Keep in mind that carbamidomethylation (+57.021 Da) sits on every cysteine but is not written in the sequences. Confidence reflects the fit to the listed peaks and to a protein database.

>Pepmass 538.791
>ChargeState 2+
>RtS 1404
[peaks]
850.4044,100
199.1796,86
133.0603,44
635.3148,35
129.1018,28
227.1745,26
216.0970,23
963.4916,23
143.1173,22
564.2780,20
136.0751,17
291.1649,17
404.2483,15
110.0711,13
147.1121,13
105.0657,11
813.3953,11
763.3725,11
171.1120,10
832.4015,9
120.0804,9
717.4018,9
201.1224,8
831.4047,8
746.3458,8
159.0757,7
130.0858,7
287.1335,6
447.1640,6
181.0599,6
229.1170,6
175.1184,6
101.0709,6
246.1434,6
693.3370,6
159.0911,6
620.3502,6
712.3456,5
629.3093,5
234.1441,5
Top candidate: ILSQACLGSK, 99%
Modified residues: only the fixed ones; Theoretical neutral mass: 1075.5696 Da; Intensity explained: 73%; Source protein: Nucleoplasmin-like protein ANO39 isoform X1 (LOC116292269, A0A6P8HKJ5); Residues: 40-49; Order not fixed by the main ion series: none
Annotated peaks: Imm-Q at 101.0709, y_1-H2O at 129.1018, y_1-NH3 at 130.0858, internal LG-CO at 143.1173, y_1 at 147.1121, internal LG at 171.1120, a_2 at 199.1796, internal LS at 201.1224, internal SQ at 216.0970, b_2 at 227.1745, y_2 at 234.1441, internal SQA at 287.1335, y_3 at 291.1649, y_4 at 404.2483, internal SQAC at 447.1640, y_5 at 564.2780, y_6 at 635.3148, y_7-NH3 at 746.3458, y_7 at 763.3725, y_8-H2O at 832.4015, y_8 at 850.4044, y_9 at 963.4916

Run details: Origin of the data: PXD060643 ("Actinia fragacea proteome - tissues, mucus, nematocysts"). Material from Actinia fragacea was analysed. The sample: extract: SDT buffer protein extract, trypsin digest. Protein digestion was performed with trypsin. Instrument and fragmentation method: Q Exactive HF, HCD.